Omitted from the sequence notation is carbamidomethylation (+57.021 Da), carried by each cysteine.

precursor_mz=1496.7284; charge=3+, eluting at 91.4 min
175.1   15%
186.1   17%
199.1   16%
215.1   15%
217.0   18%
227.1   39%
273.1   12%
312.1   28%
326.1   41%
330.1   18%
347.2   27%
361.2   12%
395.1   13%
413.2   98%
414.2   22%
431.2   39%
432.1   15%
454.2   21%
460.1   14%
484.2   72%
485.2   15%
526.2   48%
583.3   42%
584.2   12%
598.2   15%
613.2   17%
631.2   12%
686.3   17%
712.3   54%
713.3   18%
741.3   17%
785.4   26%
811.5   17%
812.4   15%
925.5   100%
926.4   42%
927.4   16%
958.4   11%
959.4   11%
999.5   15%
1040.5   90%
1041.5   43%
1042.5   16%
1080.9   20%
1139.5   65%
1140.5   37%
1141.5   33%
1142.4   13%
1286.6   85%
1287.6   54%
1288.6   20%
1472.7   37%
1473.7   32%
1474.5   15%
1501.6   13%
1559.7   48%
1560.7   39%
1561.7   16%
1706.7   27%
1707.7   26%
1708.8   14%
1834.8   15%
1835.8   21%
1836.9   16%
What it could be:
1) DTLTISGKPEVTCVVVDVGQDDPEVQFSWFVDNVEVHTAR 99%
Modified residues: only the fixed ones
Molecular formula: C197H303N51O67S
Calculated monoisotopic mass: 4487.1591 Da
Bond coverage: 19 of 39
Measured neutral mass: 4487.163 Da
Residues whose order the peaks leave open: D1-T2, I5-S6, G7-V14, V15-V25, T38-A39
Peak assignments: {"175.1": "y1", "199.1": "b2-H2O", "217.0": "b2", "312.1": "b3-H2O", "330.1": "b3", "347.2": "y3", "413.2": "b4-H2O", "414.2": "b4-H2O M+1", "431.2": "b4", "432.1": "b4 M+1", "484.2": "y4", "485.2": "y4 M+1", "526.2": "b5-H2O", "583.3": "y5", "584.2": "y5 M+1", "631.2": "b6", "712.3": "y6", "713.3": "y6 M+1", "811.5": "y7", "925.5": "y8", "926.4": "y8 M+1", "1040.5": "y9", "1041.5": "y9 M+1", "1139.5": "y10", "1140.5": "y10 M+1", "1286.6": "y11", "1287.6": "y11 M+1", "1472.7": "y12", "1473.7": "y12 M+1", "1501.6": "b14", "1559.7": "y13", "1560.7": "y13 M+1", "1706.7": "y14", "1707.7": "y14 M+1", "1834.8": "y15"}

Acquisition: Digested with trypsin. Frag. method: HCD. Expect fragment mass errors of up to 0.5 m/z.